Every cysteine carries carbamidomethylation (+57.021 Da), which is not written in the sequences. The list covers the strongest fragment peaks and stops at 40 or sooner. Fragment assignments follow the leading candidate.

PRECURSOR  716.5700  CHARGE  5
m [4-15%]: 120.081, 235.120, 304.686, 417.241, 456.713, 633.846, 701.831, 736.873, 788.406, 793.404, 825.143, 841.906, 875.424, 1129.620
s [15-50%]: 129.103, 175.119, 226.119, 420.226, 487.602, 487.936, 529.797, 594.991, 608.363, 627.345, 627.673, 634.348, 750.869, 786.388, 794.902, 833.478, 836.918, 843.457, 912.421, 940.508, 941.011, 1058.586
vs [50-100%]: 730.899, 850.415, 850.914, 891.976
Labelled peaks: 175.12 (y1), 608.36 (y5), 304.69 (y5(2+)), 833.48 (y7), 417.24 (y7(2+)), 1058.59 (y9), 529.80 (y9(2+)), 1129.62 (y10), 633.85 (y11(2+)), 730.90 (y13(2+)), 487.60 (y13(3+)), 843.46 (y15(2+)), 891.98 (y16(2+)), 594.99 (y16(3+)), 940.51 (y17(2+)), 627.35 (y17(3+)), 912.42 (b8), 456.71 (b8(2+)), 750.87 (b14(2+)), 786.39 (b15(2+)), 850.42 (b16(2+)), 841.91 (b16-NH3(2+)), 226.12 (internal QP), 235.12 (internal PH), 420.23 (internal QPPP), 120.08 (immonium F), 487.94 (y13(3+) iso1), 850.91 (b16(2+) iso1), 941.01 (y17(2+) iso1)
What it could be:
1) DYRSATFAPPHTGVAQPPPQPPHAPQPQPHAKR (0.90)
Mods: none; Formula: C161H240N50O44; Mass error: +1.6 ppm; Explained intensity: 81%; Bond coverage: 13 of 32; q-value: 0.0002; From protein: Ankyrin repeat domain-containing protein 17 isoform X9 (LOC113496677, A0A7E5VTY4); Residues: 1163-1195; Organism: Trichoplusia ni; Observed mass: 3577.814 Da; Order taken from the database: D1-A8, P9-V14, P19-Q20, P25-Q26, P27-Q28, P29-K32

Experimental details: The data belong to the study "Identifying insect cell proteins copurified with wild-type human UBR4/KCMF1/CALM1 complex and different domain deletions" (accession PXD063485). The sample was sourced from Trichoplusia ni. Sample conditions: strain: High Five cells; material: purified recombinant human UBR4/KCMF1/CALM1 complex with copurified insect proteins; extract: HisTrap affinity and size-exclusion purification. Proteins were proteolysed with Asp-N. Mass spectrometer Orbitrap Exploris 480, fragmentation HCD.